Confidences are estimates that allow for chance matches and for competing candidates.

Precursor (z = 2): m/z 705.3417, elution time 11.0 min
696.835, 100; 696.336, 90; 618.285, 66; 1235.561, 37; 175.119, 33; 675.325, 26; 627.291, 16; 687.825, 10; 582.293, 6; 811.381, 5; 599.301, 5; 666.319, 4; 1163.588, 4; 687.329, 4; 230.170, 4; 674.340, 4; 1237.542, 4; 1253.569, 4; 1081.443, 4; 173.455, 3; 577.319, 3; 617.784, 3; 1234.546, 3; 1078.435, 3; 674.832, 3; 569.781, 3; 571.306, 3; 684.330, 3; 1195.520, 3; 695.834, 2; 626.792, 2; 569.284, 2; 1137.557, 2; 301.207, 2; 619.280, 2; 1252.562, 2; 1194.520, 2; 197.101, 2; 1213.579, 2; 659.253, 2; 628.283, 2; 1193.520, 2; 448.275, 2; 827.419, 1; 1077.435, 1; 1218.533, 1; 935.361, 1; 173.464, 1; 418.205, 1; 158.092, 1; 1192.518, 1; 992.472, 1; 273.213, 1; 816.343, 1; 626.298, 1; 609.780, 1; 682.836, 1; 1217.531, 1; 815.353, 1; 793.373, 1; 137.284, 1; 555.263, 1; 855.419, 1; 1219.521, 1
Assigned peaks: y1 +R = 175.119 | y4 +GAD = 418.205 | y5 +H = 555.263 | y6 +A = 626.298 | y8 +GQ = 811.381 | b1 +[TMT6plex]-A = 301.207 | b2 +F = 448.275 | b3 +E[Cation:Na] = 599.301 | b6 +GQA = 855.419 | b7 +H = 992.472 | b10 +GAD = 1235.561 | b10 2+ = 618.285 | y1-NH3 = 158.092 | y8-H2O = 793.373 | b10-NH3 = 1218.533 | a1 = 273.213 | a3 = 571.306 | a6 = 827.419 | parent-H2O 2+ = 696.336 | whole tag = 230.170 | parent-H2O 2+ isotope = 696.835
What it could be: {"[TMT6plex]-AFEGQAHGADR with a sodium ion in place of a proton (+21.982 Da) (unlocalised)": "90%"}

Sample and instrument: The biological source of the sample is Homo sapiens. Sample details: material: sperm from semen; clinical group: normal. The protease used was trypsin. Measured on Orbitrap Fusion (HCD).